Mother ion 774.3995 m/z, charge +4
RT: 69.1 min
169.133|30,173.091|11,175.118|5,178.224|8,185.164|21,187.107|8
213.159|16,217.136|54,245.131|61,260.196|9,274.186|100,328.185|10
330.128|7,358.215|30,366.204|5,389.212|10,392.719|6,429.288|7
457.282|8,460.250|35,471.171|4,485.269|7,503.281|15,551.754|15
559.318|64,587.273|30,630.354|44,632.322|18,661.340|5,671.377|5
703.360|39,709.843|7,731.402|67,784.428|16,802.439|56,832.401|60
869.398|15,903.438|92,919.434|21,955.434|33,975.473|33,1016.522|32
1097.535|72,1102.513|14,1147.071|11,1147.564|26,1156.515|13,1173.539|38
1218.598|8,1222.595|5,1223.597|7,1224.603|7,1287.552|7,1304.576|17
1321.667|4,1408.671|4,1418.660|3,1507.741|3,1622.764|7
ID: LMLVDVDADALKAHADTLGEDVATAVADVR
Confidence: 0.90
Alternative assignments: nothing close
Formula: C132H220N36O47S
Theoretical neutral mass: 3093.5652 Da
Precursor mass error: +1.2 ppm
Share of listed intensity explained: 51%
Protein's organism: Mycolicibacterium smegmatis
Measured neutral mass: 3093.569 Da
Peak annotations:
- int AT, 173.09
- y1, 175.12
- a2, 217.14
- b2, 245.13
- y2, 274.19
- int LVD, 328.19
- int DVD, 330.13
- b3, 358.22
- y7²⁺, 366.20
- y3, 389.21
- y8-H2O²⁺, 392.72
- a4, 429.29
- b4, 457.28
- y4, 460.25
- y5, 559.32
- y6, 630.35
- b6, 671.38
- y7, 731.40
- y8-H2O, 784.43
- y8, 802.44
- b21²⁺, 1097.54
- b22²⁺, 1147.07
- b24-NH3²⁺, 1224.60
Probably co-isolated: LVANSPDEEFAMLAEAENELK (3+), giving b2 213.16, y2 260.20, b5 485.27, y4 503.28, y5 632.32, y6 703.36, y7 832.40, y8 903.44, b9 955.43, y9 1016.52, y10 1147.56, b11 1173.54, y11 1218.60, b12 1304.58

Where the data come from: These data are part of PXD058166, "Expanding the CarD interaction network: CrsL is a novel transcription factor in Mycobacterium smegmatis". Sampled organism(s): Mycolicibacterium smegmatis. Sample conditions: material: cells; genotype: ApeB-FLAG; treatment: anhydrotetracycline induction; dose: 10 ng/mL anhydrotetracycline; time: stationary phase (24 h); medium: Middlebrook 7H9 with 0.2% glycerol and 0.05% Tween 80; extract: anti-FLAG immunoprecipitation eluate. Protein cleavage by trypsin. These are HCD spectra acquired on Orbitrap Fusion Lumos.